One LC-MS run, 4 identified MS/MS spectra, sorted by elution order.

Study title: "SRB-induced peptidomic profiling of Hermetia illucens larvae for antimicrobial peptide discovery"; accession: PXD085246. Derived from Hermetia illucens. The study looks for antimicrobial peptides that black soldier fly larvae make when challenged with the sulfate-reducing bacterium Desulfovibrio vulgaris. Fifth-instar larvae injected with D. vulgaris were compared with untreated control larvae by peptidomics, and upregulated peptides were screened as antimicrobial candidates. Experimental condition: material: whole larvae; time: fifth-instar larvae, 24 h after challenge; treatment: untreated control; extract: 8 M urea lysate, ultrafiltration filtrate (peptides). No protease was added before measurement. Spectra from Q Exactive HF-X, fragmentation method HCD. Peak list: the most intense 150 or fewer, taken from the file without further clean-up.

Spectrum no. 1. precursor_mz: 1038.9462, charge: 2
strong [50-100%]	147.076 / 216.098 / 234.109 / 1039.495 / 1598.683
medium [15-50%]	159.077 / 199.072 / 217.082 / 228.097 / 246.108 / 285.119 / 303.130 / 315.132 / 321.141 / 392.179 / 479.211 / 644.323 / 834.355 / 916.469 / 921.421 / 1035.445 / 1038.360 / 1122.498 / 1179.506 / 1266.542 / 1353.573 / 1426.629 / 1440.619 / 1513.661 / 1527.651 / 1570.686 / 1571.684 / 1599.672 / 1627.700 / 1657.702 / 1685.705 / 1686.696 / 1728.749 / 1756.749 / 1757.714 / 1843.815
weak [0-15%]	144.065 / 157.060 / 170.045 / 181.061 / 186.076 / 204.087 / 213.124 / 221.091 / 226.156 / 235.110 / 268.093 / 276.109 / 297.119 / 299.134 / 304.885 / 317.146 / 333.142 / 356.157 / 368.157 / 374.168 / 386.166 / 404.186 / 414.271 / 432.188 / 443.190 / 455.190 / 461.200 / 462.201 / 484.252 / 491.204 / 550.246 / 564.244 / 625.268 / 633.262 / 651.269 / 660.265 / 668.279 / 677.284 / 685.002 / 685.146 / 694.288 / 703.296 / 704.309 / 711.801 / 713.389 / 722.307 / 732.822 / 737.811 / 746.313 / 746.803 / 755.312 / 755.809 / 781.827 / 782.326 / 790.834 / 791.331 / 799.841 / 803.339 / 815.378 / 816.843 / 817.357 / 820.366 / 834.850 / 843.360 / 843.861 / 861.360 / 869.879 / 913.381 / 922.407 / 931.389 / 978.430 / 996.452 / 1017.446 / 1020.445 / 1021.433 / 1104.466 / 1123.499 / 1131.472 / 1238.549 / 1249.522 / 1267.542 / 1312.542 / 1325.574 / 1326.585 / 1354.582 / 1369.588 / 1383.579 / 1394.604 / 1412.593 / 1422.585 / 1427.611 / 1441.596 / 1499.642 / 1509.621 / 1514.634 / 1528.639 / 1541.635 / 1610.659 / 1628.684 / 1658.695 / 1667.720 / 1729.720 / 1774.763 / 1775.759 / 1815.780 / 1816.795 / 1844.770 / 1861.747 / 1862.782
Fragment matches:
| m/z | ion |
|---|---|
| 147.08 | y1 |
| 159.08 | int. SA |
| 199.07 | b2-NH3 |
| 216.10 | b2 |
| 217.08 | y2-NH3 |
| 228.10 | int. SSA-H2O |
| 234.11 | y2 |
| 235.11 | y2 13C |
| 246.11 | int. SSA |
| 285.12 | b3-H2O |
| 303.13 | b3 |
| 317.15 | int. SASA |
| 321.14 | y3 |
| 333.14 | int. SSSA |
| 374.17 | y4-H2O |
| 392.18 | y4 |
| 432.19 | b4-H2O |
| 461.20 | y5-H2O |
| 462.20 | y5-H2O 13C |
| 479.21 | y5 |
| 550.25 | y6 |
| 564.24 | b5 |
| 625.27 | b14-NH3^2 |
| 633.26 | b6-H2O |
| 651.27 | b6 |
| 668.28 | b15-H2O^2 |
| 677.28 | b15^2 |
| 711.80 | b16-H2O^2 |
| 755.31 | b17-H2O^2 |
| 755.81 | b17-H2O^2 13C |
| 790.83 | b18-H2O^2 |
| 791.33 | b18-NH3^2 |
| 799.84 | b18^2 |
| 834.36 | b19-H2O^2 |
| 834.85 | b19-H2O^2 13C |
| 843.36 | b19^2 |
| 843.86 | b19^2 13C |
| 869.88 | b20-H2O^2 |
| 913.38 | b21-H2O^2 |
| 921.42 | b9 |
| 922.41 | b21^2 |
| 931.39 | y21^2 |
| 978.43 | b10 |
| 1017.45 | b11-H2O |
| 1035.45 | b11 |
| 1104.47 | b12-H2O |
| 1122.50 | b12 |
| 1123.50 | b12 13C |
| 1179.51 | b13 |
| 1238.55 | a14 |
| 1249.52 | b14-NH3 |
| 1266.54 | b14 |
| 1267.54 | b14 13C |
| 1353.57 | b15 |
| 1354.58 | b15 13C |
| 1369.59 | y16 |
| 1422.59 | b16-H2O |
| 1426.63 | y17 |
| 1440.62 | b16 |
| 1499.64 | a17 |
| 1509.62 | b17-H2O |
| 1513.66 | y18 |
| 1527.65 | b17 |
| 1570.69 | a18 |
| 1571.68 | a18 13C |
| 1598.68 | b18 |
| 1610.66 | y19-NH3 |
| 1627.70 | y19 |
| 1667.72 | b19-H2O |
| 1685.71 | b19 |
| 1686.70 | b19 13C |
| 1728.75 | a20 |
| 1756.75 | b20 |
| 1757.71 | y20-NH3 |
| 1774.76 | y20 |
| 1775.76 | y20 13C |
| 1815.78 | a21 |
| 1816.80 | a21 13C |
| 1843.82 | b21 |
| 1844.77 | y21-NH3 |
Putative peptide: SQSFNSGGRGGSGSSSSASASSQ [99%]
Theoretical neutral mass: 2075.8740 Da; From protein: Uncharacterized protein (HERILL_LOCUS5160, A0A7R8UJN7)

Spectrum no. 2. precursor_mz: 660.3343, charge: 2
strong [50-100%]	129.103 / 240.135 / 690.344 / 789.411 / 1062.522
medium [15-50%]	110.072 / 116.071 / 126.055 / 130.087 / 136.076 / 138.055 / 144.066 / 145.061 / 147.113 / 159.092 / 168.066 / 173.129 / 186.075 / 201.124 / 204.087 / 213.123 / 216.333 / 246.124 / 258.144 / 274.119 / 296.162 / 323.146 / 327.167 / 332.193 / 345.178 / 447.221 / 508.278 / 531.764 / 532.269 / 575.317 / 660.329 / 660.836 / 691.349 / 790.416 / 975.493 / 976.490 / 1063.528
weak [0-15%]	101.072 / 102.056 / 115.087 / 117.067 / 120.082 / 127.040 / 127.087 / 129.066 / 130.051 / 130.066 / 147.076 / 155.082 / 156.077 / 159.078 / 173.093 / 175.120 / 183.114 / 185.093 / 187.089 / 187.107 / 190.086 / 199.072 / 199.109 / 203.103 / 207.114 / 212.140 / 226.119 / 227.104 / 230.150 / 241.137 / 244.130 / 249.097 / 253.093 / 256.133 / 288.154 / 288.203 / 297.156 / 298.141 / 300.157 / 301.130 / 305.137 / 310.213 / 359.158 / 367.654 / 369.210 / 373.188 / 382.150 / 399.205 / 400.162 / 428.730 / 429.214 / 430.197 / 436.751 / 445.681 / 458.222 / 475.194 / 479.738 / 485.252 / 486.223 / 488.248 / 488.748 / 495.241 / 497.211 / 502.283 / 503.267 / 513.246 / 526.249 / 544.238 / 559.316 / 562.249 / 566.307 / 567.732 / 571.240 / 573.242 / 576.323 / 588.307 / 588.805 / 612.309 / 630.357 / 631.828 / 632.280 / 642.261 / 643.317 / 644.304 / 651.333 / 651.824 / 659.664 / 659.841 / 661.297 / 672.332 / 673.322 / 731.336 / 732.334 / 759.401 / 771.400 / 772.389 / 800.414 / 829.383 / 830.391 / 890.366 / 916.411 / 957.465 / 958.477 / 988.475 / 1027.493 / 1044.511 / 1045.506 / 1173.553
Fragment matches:
| m/z | ion |
|---|---|
| 101.07 | imm. Q |
| 117.07 | a2 |
| 129.10 | y1-H2O |
| 130.09 | y1-NH3 |
| 145.06 | b2 |
| 147.11 | y1 |
| 159.09 | imm. W |
| 173.13 | int. SI-CO |
| 183.11 | int. SI-H2O |
| 201.12 | int. SI |
| 230.15 | a3 |
| 240.14 | b3-H2O |
| 241.14 | b3-H2O 13C |
| 244.13 | int. DK |
| 246.12 | int. SW-CO |
| 258.14 | b3 |
| 274.12 | int. SW |
| 288.15 | int. SIS |
| 327.17 | b4-H2O |
| 332.19 | y3 |
| 345.18 | b4 |
| 359.16 | int. DKD |
| 373.19 | int. SWV |
| 429.21 | y4-H2O |
| 430.20 | y4-NH3 |
| 447.22 | y4 |
| 458.22 | int. VDKD |
| 479.74 | y8-NH3^2 |
| 486.22 | b9-NH3^2 |
| 488.25 | y8^2 |
| 488.75 | y8^2 13C |
| 513.25 | b5-H2O |
| 531.76 | y9^2 |
| 532.27 | y9^2 13C |
| 575.32 | y5 |
| 576.32 | y5 13C |
| 588.31 | y10^2 |
| 588.81 | y10^2 13C |
| 612.31 | b6-H2O |
| 631.83 | y11^2 |
| 651.33 | precursor-H2O^2 |
| 651.82 | precursor-NH3^2 |
| 672.33 | y6-H2O |
| 673.32 | y6-NH3 |
| 690.34 | y6 |
| 691.35 | y6 13C |
| 771.40 | y7-H2O |
| 772.39 | y7-NH3 |
| 789.41 | y7 |
| 790.42 | y7 13C |
| 975.49 | y8 |
| 976.49 | y8 13C |
| 988.48 | b9 |
| 1027.49 | b10-H2O |
| 1044.51 | y9-H2O |
| 1045.51 | b10 |
| 1062.52 | y9 |
| 1063.53 | y9 13C |
| 1173.55 | b11 |
Putative peptide: GSISWVDKDGQK [99%]
Theoretical neutral mass: 1318.6517 Da; From protein: Uncharacterized protein (HERILL_LOCUS6156, A0A7R8ULS8)

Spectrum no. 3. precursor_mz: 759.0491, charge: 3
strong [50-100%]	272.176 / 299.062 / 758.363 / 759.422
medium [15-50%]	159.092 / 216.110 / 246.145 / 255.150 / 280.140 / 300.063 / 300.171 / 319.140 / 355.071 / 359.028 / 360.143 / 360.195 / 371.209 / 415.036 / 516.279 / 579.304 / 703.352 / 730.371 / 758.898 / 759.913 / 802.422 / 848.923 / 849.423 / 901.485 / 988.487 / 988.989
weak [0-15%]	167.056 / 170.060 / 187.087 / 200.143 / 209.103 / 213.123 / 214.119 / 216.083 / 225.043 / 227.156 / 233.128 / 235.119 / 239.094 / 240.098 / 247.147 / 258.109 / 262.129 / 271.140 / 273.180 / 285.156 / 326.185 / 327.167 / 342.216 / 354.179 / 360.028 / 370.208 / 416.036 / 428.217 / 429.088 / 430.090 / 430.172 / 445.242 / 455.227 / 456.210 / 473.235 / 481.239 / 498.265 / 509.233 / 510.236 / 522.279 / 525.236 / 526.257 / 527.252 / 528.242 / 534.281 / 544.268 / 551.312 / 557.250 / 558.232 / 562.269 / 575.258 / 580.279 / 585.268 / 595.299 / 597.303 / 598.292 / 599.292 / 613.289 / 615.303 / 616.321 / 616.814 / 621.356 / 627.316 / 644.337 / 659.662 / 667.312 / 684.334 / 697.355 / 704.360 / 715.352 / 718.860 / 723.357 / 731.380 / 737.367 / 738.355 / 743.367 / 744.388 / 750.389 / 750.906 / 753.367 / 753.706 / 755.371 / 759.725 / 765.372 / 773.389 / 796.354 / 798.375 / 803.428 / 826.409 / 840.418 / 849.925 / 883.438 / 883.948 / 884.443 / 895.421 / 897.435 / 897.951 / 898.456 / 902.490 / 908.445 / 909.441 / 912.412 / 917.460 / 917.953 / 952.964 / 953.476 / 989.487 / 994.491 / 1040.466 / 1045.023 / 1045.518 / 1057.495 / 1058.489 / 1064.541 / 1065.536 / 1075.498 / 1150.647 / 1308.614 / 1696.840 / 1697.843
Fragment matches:
| m/z | ion |
|---|---|
| 159.09 | imm. W |
| 272.18 | a2 |
| 273.18 | a2 13C |
| 280.14 | int. AAH |
| 300.17 | b2 |
| 319.14 | y2 |
| 371.21 | b3 |
| 430.17 | y3-NH3 |
| 522.28 | int. KQQH |
| 551.31 | a5 |
| 557.25 | y4-H2O |
| 558.23 | y4-NH3 |
| 575.26 | y4 |
| 579.30 | b5 |
| 597.30 | y9^2 |
| 703.35 | y5 |
| 704.36 | y5 13C |
| 718.86 | y11^2 |
| 737.37 | b12^2 |
| 753.37 | precursor-NH3^3 |
| 753.71 | precursor-NH3^3 13C |
| 796.35 | int. PYKDEY |
| 802.42 | y6 |
| 803.43 | y6 13C |
| 840.42 | y13-NH3^2 |
| 848.92 | y13^2 |
| 849.42 | y13^2 13C |
| 849.93 | y13^2 13C2 |
| 901.49 | y7 |
| 902.49 | y7 13C |
| 908.45 | y14-H2O^2 |
| 917.46 | y14^2 |
| 952.96 | y15^2 |
| 988.49 | y16^2 |
| 988.99 | y16^2 13C |
| 989.49 | y16^2 13C2 |
| 1045.02 | y17^2 |
| 1045.52 | y17^2 13C |
| 1064.54 | y8 |
| 1065.54 | y8 13C |
| 1308.61 | y10 |
| 1696.84 | y13 |
| 1697.84 | y13 13C |
Putative peptide: WIAAHPYKDEYVVKQQHY [99%]
Theoretical neutral mass: 2274.1222 Da; From protein: Pupal cuticle protein Edg-78E (HERILL_LOCUS13157, A0A7R8V1W0)

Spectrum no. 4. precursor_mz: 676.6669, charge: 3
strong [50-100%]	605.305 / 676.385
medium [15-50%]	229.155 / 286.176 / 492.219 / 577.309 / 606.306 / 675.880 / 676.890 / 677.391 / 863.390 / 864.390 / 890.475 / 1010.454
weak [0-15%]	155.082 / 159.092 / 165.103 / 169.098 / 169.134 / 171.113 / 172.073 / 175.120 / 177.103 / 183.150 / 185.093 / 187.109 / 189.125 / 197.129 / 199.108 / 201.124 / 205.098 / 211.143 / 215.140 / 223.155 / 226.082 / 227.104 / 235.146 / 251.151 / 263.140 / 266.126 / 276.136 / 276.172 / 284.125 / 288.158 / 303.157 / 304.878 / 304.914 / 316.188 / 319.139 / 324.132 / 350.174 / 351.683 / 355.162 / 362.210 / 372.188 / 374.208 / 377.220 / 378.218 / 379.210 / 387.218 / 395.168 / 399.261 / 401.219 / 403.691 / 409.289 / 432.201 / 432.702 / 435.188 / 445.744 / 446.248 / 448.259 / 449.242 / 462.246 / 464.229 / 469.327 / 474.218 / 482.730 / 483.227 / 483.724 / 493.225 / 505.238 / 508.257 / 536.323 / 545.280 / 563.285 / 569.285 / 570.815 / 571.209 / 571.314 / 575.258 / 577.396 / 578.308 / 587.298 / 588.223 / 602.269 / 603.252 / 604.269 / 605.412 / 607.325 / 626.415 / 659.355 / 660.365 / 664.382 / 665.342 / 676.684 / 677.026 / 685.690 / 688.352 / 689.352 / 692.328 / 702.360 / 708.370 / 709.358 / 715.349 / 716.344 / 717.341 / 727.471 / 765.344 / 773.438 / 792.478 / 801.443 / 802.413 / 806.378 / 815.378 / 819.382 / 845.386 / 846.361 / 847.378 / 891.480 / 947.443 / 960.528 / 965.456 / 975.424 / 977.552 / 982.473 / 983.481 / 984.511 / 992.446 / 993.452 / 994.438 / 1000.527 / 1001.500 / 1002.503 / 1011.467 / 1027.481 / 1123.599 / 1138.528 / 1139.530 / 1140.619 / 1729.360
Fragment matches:
| m/z | ion |
|---|---|
| 171.11 | y2-H2O |
| 189.13 | y2 |
| 266.13 | int. GAH |
| 276.17 | b2 |
| 284.13 | int. PEG |
| 286.18 | y3 |
| 319.14 | int. NGF |
| 355.16 | int. QPE |
| 377.22 | b3 |
| 379.21 | int. GAHL |
| 395.17 | int. EGAH |
| 399.26 | y4 |
| 403.69 | b7^2 |
| 432.20 | b8^2 |
| 432.70 | b8^2 13C |
| 435.19 | int. FTAD |
| 445.74 | y9^2 |
| 446.25 | y9^2 13C |
| 448.26 | b4 |
| 492.22 | int. PEGAH |
| 493.23 | int. PEGAH 13C |
| 536.32 | y5 |
| 545.28 | b5-H2O |
| 563.29 | b5 |
| 605.31 | int. PEGAHL |
| 606.31 | int. PEGAHL 13C |
| 664.38 | y7 |
| 692.33 | b6 |
| 806.38 | b7 |
| 815.38 | b15^2 |
| 845.39 | b8-H2O |
| 846.36 | b8-NH3 |
| 863.39 | b8 |
| 864.39 | b8 13C |
| 890.48 | y9 |
| 891.48 | y9 13C |
| 982.47 | a9 |
| 983.48 | a9 13C |
| 992.45 | b9-H2O |
| 1000.53 | y10-H2O |
| 1001.50 | y10-NH3 |
| 1002.50 | y10-NH3 13C |
| 1010.45 | b9 |
| 1138.53 | b10 |
| 1139.53 | b10 13C |
Putative peptide: KFTADENGFQPEGAHLPVA [99%]
Theoretical neutral mass: 2026.9749 Da; From protein: Uncharacterized protein (HERILL_LOCUS6162, A0A7R8ULQ9)